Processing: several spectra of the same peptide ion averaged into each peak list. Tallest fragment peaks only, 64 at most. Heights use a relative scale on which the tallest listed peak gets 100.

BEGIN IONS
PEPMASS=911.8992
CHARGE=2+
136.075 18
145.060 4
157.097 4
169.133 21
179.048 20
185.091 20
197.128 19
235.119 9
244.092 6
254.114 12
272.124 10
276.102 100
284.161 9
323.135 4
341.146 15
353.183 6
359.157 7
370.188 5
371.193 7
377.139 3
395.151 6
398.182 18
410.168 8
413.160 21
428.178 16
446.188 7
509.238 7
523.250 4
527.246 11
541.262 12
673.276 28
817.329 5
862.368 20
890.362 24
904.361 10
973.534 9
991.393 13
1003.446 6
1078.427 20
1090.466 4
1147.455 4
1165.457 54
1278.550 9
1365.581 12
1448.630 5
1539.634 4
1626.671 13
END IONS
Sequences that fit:
#1 VPSSSSISSSSGSPYHPC[+57.0215], 99%
Mods: carbamidomethylation on C18
Explained intensity: 80%
Order taken from the database: G12-S13, P14-Y15
Fragment annotation:
Y immonium: 136.08
SG internal: 145.06
PS-CO internal: 157.10
a2: 169.13
y1: 179.05
PS internal: 185.09
b2: 197.13
HP internal: 235.12
PSS-H2O internal: 254.11
PSS internal: 272.12
y2: 276.10
b3: 284.16
b4-H2O: 353.18
PSSS internal: 359.16
b4: 371.19
y3-H2O: 395.15
PYH internal: 398.18
y3: 413.16
PSSSS internal: 446.19
b6-H2O: 527.25
y5: 673.28
y7: 817.33
y17++: 862.37
y8: 904.36
y9: 991.39
y10: 1078.43
y11-H2O: 1147.46
y11: 1165.46
y12: 1278.55
y13: 1365.58
y15: 1539.63
y16: 1626.67

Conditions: Organism: Homo sapiens. Fragmentation was done with HCD.